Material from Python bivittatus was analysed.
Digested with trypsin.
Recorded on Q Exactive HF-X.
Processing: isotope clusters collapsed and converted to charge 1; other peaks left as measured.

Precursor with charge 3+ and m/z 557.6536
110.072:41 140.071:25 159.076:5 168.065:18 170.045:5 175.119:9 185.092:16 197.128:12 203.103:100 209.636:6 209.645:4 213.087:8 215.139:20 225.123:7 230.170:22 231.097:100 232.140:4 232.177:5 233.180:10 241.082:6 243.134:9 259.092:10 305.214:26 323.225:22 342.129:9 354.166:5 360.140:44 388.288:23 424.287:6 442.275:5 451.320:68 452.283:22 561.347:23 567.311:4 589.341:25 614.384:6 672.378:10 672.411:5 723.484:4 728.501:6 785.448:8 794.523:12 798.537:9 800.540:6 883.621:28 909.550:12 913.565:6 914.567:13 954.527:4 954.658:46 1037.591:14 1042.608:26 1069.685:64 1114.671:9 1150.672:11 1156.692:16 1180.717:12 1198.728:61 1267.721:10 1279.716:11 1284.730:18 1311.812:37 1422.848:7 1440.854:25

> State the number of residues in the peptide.
9 residues long.

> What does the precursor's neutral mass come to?
Using (m/z − 1.00728) × 3, the mass is 1669.939 Da.

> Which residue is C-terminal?
K (lysine).

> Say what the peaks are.
* 203.103 = a(2)
* 213.087 = b(2)-H2O
* 215.139 = int(EL-CO)
* 225.123 = int(EL-H2O)
* 231.097 = b(2)
* 241.082 = int(EE-H2O)
* 243.134 = int(EL)
* 259.092 = int(EE)
* 305.214 = whole tag
* 342.129 = b(3)-H2O
* 360.140 = b(3)
* 451.320 = y(1)
* 785.448 = y(8)^2
* 883.621 = y(2)
* 954.658 = y(3)
* 1069.685 = y(4)
* 1180.717 = y(5)-H2O
* 1198.728 = y(5)
* 1311.812 = y(6)
* 1422.848 = y(7)-H2O
* 1440.854 = y(7)

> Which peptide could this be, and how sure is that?
TEELEDAK[TMTpro]K[TMTpro]
Posterior probability: 99%
Runners-up: none close

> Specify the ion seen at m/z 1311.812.
The annotation at m/z 1311.812 is y(6), which stands for the last 6 residues (LEDAKK), charge 1+.